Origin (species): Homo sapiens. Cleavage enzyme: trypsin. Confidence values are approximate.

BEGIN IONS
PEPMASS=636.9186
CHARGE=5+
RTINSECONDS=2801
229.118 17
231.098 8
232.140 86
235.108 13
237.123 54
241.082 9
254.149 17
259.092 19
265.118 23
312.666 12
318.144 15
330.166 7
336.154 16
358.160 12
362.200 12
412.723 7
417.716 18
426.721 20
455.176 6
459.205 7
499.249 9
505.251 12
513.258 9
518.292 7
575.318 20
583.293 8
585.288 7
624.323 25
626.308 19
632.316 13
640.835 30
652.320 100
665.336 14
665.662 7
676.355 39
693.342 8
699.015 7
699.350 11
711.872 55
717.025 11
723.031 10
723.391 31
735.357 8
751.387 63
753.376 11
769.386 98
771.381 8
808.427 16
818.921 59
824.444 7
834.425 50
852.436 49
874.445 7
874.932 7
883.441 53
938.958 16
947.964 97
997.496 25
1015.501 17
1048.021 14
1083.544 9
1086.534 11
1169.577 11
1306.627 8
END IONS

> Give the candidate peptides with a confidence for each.
1) SRGFGFVTYATVEEVDAAMNARPHKVDGR, 99%

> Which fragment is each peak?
{"y2": 232.140, "y9 2+": 518.292, "y10 2+": 575.318, "y11 2+": 640.835, "y12 2+": 676.355, "y13 2+": 711.872, "y14 2+": 769.386, "y14 3+": 513.258, "y15 2+": 818.921, "y16 2+": 883.441, "y17 2+": 947.964, "y17 3+": 632.316, "y18 2+": 997.496, "y18 3+": 665.336, "y19 2+": 1048.021, "y19 3+": 699.015, "y20 2+": 1083.544, "b5": 505.251, "b6": 652.320, "b7": 751.387, "b8": 852.436, "b8 2+": 426.721, "b9": 1015.501, "b10": 1086.534, "y16-NH3 2+": 874.932, "y17-H2O 2+": 938.958, "b8-H2O": 834.425, "b8-H2O 2+": 417.716, "b9-H2O 2+": 499.249, "b11-H2O": 1169.577, "b11-H2O 2+": 585.288, "b13-H2O 2+": 699.350, "a6": 624.323, "a7": 723.391, "a8": 824.444, "internal VE": 229.118, "internal EE-CO": 231.098, "internal YA": 235.108, "internal TY-CO": 237.123, "internal EE-H2O": 241.082, "internal EE": 259.092, "internal TY": 265.118, "internal TYA-H2O": 318.144, "internal TVE": 330.166, "internal TYA": 336.154, "internal VEE": 358.160, "internal TVEE": 459.205}

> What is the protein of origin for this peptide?
Heterogeneous nuclear ribonucleoprotein A1 (HNRNPA1, P09651), residues 54 to 82; it is shared, with other genes numbering 1.